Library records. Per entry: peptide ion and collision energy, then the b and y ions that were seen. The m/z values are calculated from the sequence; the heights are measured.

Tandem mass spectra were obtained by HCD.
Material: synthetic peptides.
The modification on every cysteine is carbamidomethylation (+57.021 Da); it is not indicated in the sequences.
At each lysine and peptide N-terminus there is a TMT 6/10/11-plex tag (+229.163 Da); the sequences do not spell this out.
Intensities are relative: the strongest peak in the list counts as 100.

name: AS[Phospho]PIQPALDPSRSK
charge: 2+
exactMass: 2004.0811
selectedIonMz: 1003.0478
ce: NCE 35
peaks:
- mz: 301.207
  intensity: 10
  ion: "b1"
- mz: 376.276
  intensity: 8
  ion: "y1"
- mz: 463.308
  intensity: 4
  ion: "y2"
- mz: 468.206
  intensity: 8
  ion: "b2"
- mz: 600.351
  intensity: 3
  ion: "y9²⁺"
- mz: 619.409
  intensity: 2
  ion: "y3"
- mz: 678.343
  intensity: 4
  ion: "b4"
- mz: 769.449
  intensity: 7
  ion: "y12²⁺"
- mz: 803.494
  intensity: 100
  ion: "y5"
- mz: 806.401
  intensity: 7
  ion: "b5"
- mz: 918.521
  intensity: 3
  ion: "y6"
- mz: 1031.605
  intensity: 2
  ion: "y7"
- mz: 1199.695
  intensity: 14
  ion: "y9"
- mz: 1202.602
  intensity: 4
  ion: "b9"
- mz: 1327.753
  intensity: 2
  ion: "y10"
- mz: 1537.890
  intensity: 10
  ion: "y12"

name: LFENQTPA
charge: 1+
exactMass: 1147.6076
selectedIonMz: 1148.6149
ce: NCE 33
peaks:
- mz: 343.254
  intensity: 48
  ion: "b1"
- mz: 490.323
  intensity: 32
  ion: "b2"
- mz: 619.365
  intensity: 42
  ion: "b3"
- mz: 733.408
  intensity: 51
  ion: "b4"
- mz: 861.467
  intensity: 100
  ion: "b5"
- mz: 962.514
  intensity: 70
  ion: "b6"

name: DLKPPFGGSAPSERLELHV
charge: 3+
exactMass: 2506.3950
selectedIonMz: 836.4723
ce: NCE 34
peaks:
- mz: 255.145
  intensity: 48
  ion: "y2"
- mz: 345.197
  intensity: 81
  ion: "b1"
- mz: 408.273
  intensity: 100
  ion: "b3²⁺"
- mz: 456.800
  intensity: 27
  ion: "b4²⁺"
- mz: 458.281
  intensity: 29
  ion: "b2"
- mz: 540.296
  intensity: 11
  ion: "y9²⁺"
- mz: 578.860
  intensity: 52
  ion: "b6²⁺"
- mz: 607.371
  intensity: 19
  ion: "b7²⁺"
- mz: 635.882
  intensity: 13
  ion: "b8²⁺"
- mz: 679.398
  intensity: 53
  ion: "b9²⁺"
- mz: 714.916
  intensity: 49
  ion: "b10²⁺"
- mz: 766.457
  intensity: 13
  ion: "y6"
- mz: 815.539
  intensity: 44
  ion: "b3"
- mz: 846.939
  intensity: 52
  ion: "y16²⁺"
- mz: 871.480
  intensity: 13
  ion: "b13²⁺"
- mz: 949.530
  intensity: 8
  ion: "b14²⁺"
- mz: 1025.568
  intensity: 12
  ion: "y17²⁺"
- mz: 1070.594
  intensity: 28
  ion: "b16²⁺"
- mz: 1079.584
  intensity: 47
  ion: "y9"
- mz: 1082.110
  intensity: 27
  ion: "y18²⁺"
- mz: 1127.136
  intensity: 22
  ion: "b17²⁺"
- mz: 1150.621
  intensity: 14
  ion: "y10"
- mz: 1294.675
  intensity: 11
  ion: "y12"
- mz: 1351.696
  intensity: 30
  ion: "y13"
- mz: 1595.818
  intensity: 12
  ion: "y15"
- mz: 1692.870
  intensity: 40
  ion: "y16"

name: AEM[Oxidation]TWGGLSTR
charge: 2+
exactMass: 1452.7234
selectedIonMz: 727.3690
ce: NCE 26
peaks:
- mz: 175.119
  intensity: 94
  ion: "y1"
- mz: 276.167
  intensity: 17
  ion: "y2"
- mz: 301.207
  intensity: 81
  ion: "b1"
- mz: 363.199
  intensity: 19
  ion: "y3"
- mz: 430.250
  intensity: 96
  ion: "b2"
- mz: 577.285
  intensity: 21
  ion: "b3"
- mz: 590.326
  intensity: 45
  ion: "y6"
- mz: 678.333
  intensity: 39
  ion: "b4"
- mz: 776.405
  intensity: 100
  ion: "y7"
- mz: 864.412
  intensity: 30
  ion: "b5"
- mz: 877.453
  intensity: 40
  ion: "y8"
- mz: 921.434
  intensity: 16
  ion: "b6"
- mz: 978.455
  intensity: 43
  ion: "b7"
- mz: 1024.488
  intensity: 52
  ion: "y9"
- mz: 1091.539
  intensity: 56
  ion: "b8"
- mz: 1153.531
  intensity: 39
  ion: "y10"
- mz: 1178.571
  intensity: 24
  ion: "b9"
- mz: 1279.619
  intensity: 32
  ion: "b10"

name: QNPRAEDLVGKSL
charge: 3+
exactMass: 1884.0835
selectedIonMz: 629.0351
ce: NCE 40
peaks:
- mz: 219.134
  intensity: 4
  ion: "y2"
- mz: 358.229
  intensity: 23
  ion: "b1"
- mz: 363.216
  intensity: 15
  ion: "b4²⁺"
- mz: 463.256
  intensity: 12
  ion: "b6²⁺"
- mz: 472.272
  intensity: 46
  ion: "b2"
- mz: 520.770
  intensity: 100
  ion: "b7²⁺"
- mz: 577.312
  intensity: 12
  ion: "b8²⁺"
- mz: 626.846
  intensity: 12
  ion: "b9²⁺"
- mz: 633.413
  intensity: 46
  ion: "y4"
- mz: 655.357
  intensity: 8
  ion: "b10²⁺"
- mz: 707.417
  intensity: 8
  ion: "y11²⁺"
- mz: 732.482
  intensity: 27
  ion: "y5"
- mz: 764.438
  intensity: 4
  ion: "y12²⁺"
- mz: 845.566
  intensity: 35
  ion: "y6"
- mz: 960.593
  intensity: 4
  ion: "y7"
- mz: 1040.532
  intensity: 15
  ion: "b7"
- mz: 1153.616
  intensity: 4
  ion: "b8"
- mz: 1160.672
  intensity: 8
  ion: "y9"

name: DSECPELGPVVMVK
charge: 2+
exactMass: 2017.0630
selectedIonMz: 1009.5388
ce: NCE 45
peaks:
- mz: 345.197
  intensity: 100
  ion: "b1"
- mz: 376.276
  intensity: 69
  ion: "y1"
- mz: 432.229
  intensity: 34
  ion: "b2"
- mz: 475.344
  intensity: 28
  ion: "y2"
- mz: 561.272
  intensity: 64
  ion: "b3"
- mz: 606.385
  intensity: 26
  ion: "y3"
- mz: 705.453
  intensity: 15
  ion: "y4"
- mz: 721.302
  intensity: 56
  ion: "b4"
- mz: 804.521
  intensity: 3
  ion: "y5"
- mz: 818.355
  intensity: 8
  ion: "b5"
- mz: 901.574
  intensity: 6
  ion: "y6"
- mz: 947.398
  intensity: 52
  ion: "b6"
- mz: 958.596
  intensity: 9
  ion: "y7"
- mz: 1060.482
  intensity: 13
  ion: "b7"
- mz: 1117.503
  intensity: 20
  ion: "b8"

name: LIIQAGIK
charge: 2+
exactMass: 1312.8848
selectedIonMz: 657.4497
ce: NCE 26
peaks:
- mz: 343.254
  intensity: 86
  ion: "b1"
- mz: 376.276
  intensity: 66
  ion: "y1"
- mz: 456.338
  intensity: 100
  ion: "b2"
- mz: 489.360
  intensity: 11
  ion: "y2"
- mz: 546.381
  intensity: 57
  ion: "y3"
- mz: 569.422
  intensity: 75
  ion: "b3"
- mz: 617.418
  intensity: 61
  ion: "y4"
- mz: 697.481
  intensity: 54
  ion: "b4"
- mz: 745.477
  intensity: 68
  ion: "y5"
- mz: 768.518
  intensity: 43
  ion: "b5"
- mz: 825.540
  intensity: 10
  ion: "b6"
- mz: 858.561
  intensity: 66
  ion: "y6"
- mz: 938.624
  intensity: 34
  ion: "b7"
- mz: 971.645
  intensity: 54
  ion: "y7"

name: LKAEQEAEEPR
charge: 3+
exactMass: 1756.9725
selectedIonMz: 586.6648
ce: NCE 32
peaks:
- mz: 175.119
  intensity: 4
  ion: "y1"
- mz: 272.172
  intensity: 71
  ion: "y2"
- mz: 343.254
  intensity: 2
  ion: "b1"
- mz: 350.760
  intensity: 3
  ion: "b2²⁺"
- mz: 386.278
  intensity: 2
  ion: "b3²⁺"
- mz: 401.214
  intensity: 5
  ion: "y3"
- mz: 450.800
  intensity: 11
  ion: "b4²⁺"
- mz: 514.829
  intensity: 5
  ion: "b5²⁺"
- mz: 579.350
  intensity: 17
  ion: "b6²⁺"
- mz: 601.294
  intensity: 5
  ion: "y5"
- mz: 614.869
  intensity: 12
  ion: "b7²⁺"
- mz: 679.390
  intensity: 36
  ion: "b8²⁺"
- mz: 708.370
  intensity: 4
  ion: "y10²⁺"
- mz: 743.911
  intensity: 100
  ion: "b9²⁺"
- mz: 792.438
  intensity: 3
  ion: "b10²⁺"
- mz: 858.395
  intensity: 4
  ion: "y7"
- mz: 900.592
  intensity: 1
  ion: "b4"
- mz: 987.438
  intensity: 1
  ion: "y8"
- mz: 1058.475
  intensity: 2
  ion: "y9"

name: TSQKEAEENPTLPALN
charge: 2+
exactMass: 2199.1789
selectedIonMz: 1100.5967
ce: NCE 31
peaks:
- mz: 133.061
  intensity: 2
  ion: "y1"
- mz: 246.145
  intensity: 10
  ion: "y2"
- mz: 317.182
  intensity: 2
  ion: "y3"
- mz: 331.218
  intensity: 1
  ion: "b1"
- mz: 414.235
  intensity: 52
  ion: "y4"
- mz: 527.319
  intensity: 7
  ion: "y5"
- mz: 681.369
  intensity: 8
  ion: "b8²⁺"
- mz: 725.419
  intensity: 5
  ion: "y7"
- mz: 738.391
  intensity: 40
  ion: "b9²⁺"
- mz: 786.917
  intensity: 10
  ion: "b10²⁺"
- mz: 827.946
  intensity: 6
  ion: "y13²⁺"
- mz: 837.441
  intensity: 87
  ion: "b11²⁺"
- mz: 893.983
  intensity: 100
  ion: "b12²⁺"
- mz: 903.566
  intensity: 2
  ion: "b4"
- mz: 942.509
  intensity: 5
  ion: "b13²⁺"
- mz: 978.028
  intensity: 31
  ion: "b14²⁺"
- mz: 1032.609
  intensity: 4
  ion: "b5"
- mz: 1034.570
  intensity: 13
  ion: "b15²⁺"
- mz: 1103.646
  intensity: 3
  ion: "b6"
- mz: 1232.689
  intensity: 4
  ion: "b7"
- mz: 1361.731
  intensity: 8
  ion: "b8"
- mz: 1475.774
  intensity: 18
  ion: "b9"
- mz: 1673.875
  intensity: 7
  ion: "b11"
- mz: 1786.959
  intensity: 15
  ion: "b12"

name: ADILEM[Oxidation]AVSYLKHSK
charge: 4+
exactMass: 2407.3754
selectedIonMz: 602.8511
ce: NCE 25
peaks:
- mz: 300.687
  intensity: 7
  ion: "y3²⁺"
- mz: 376.276
  intensity: 11
  ion: "y1"
- mz: 416.234
  intensity: 3
  ion: "b2"
- mz: 440.940
  intensity: 6
  ion: "y7³⁺"
- mz: 463.308
  intensity: 8
  ion: "y2"
- mz: 473.962
  intensity: 10
  ion: "y8³⁺"
- mz: 479.316
  intensity: 15
  ion: "y4²⁺"
- mz: 497.641
  intensity: 7
  ion: "y9³⁺"
- mz: 529.318
  intensity: 10
  ion: "b3"
- mz: 535.858
  intensity: 12
  ion: "y5²⁺"
- mz: 546.653
  intensity: 13
  ion: "y10³⁺"
- mz: 589.667
  intensity: 8
  ion: "y11³⁺"
- mz: 600.367
  intensity: 16
  ion: "y3"
- mz: 617.390
  intensity: 24
  ion: "y6²⁺"
- mz: 642.402
  intensity: 22
  ion: "b4"
- mz: 649.366
  intensity: 6
  ion: "b13³⁺"
- mz: 660.906
  intensity: 100
  ion: "y7²⁺"
- mz: 678.376
  intensity: 4
  ion: "b14³⁺"
- mz: 710.440
  intensity: 33
  ion: "y8²⁺"
- mz: 745.958
  intensity: 27
  ion: "y9²⁺"
- mz: 771.445
  intensity: 22
  ion: "b5"
- mz: 819.476
  intensity: 7
  ion: "y10²⁺"
- mz: 905.015
  intensity: 4
  ion: "b12²⁺"
- mz: 989.518
  intensity: 15
  ion: "b7"